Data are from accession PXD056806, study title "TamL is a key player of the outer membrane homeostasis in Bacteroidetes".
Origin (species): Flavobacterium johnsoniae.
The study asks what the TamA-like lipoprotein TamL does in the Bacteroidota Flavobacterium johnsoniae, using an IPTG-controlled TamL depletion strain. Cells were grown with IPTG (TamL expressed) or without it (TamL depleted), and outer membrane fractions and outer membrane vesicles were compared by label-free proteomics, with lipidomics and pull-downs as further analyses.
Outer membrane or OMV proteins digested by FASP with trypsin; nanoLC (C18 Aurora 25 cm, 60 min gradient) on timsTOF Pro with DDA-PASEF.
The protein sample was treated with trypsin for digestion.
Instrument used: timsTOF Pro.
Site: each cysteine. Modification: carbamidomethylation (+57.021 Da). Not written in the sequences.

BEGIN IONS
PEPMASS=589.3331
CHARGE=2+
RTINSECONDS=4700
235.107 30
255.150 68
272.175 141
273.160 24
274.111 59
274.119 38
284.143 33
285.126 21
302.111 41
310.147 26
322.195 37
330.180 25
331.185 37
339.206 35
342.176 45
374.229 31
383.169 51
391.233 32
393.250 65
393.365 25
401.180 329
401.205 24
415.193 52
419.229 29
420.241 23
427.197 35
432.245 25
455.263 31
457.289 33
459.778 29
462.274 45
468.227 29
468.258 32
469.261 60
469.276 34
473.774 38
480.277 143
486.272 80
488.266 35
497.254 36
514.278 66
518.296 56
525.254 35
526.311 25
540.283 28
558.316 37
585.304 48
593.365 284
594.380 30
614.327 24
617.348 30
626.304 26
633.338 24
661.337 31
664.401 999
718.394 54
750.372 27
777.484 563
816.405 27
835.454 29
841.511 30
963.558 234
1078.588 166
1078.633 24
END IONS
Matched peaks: y6 (664.40) | y7 (777.48) | b3 (401.18) | y5 (593.37) | y8 (963.56) | y9 (1078.59) | y4 (480.28) | y3 (393.25) | internal DWI (415.19) | b3-18 (383.17) | b5 (585.30) | y4-18 (462.27) | internal DW (302.11) | internal DW-28 (274.12) | y8-17^2+ (473.77) | internal SF (235.11) | internal ALSF (419.23)
Candidate sequences:
1. VDWIALSFVK (0.99)
Formula: C58H88N12O14 | Explained intensity: 64% | Cleavages seen: 7 of 9 | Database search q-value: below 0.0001 | Order not fixed by the main ion series: F8-K10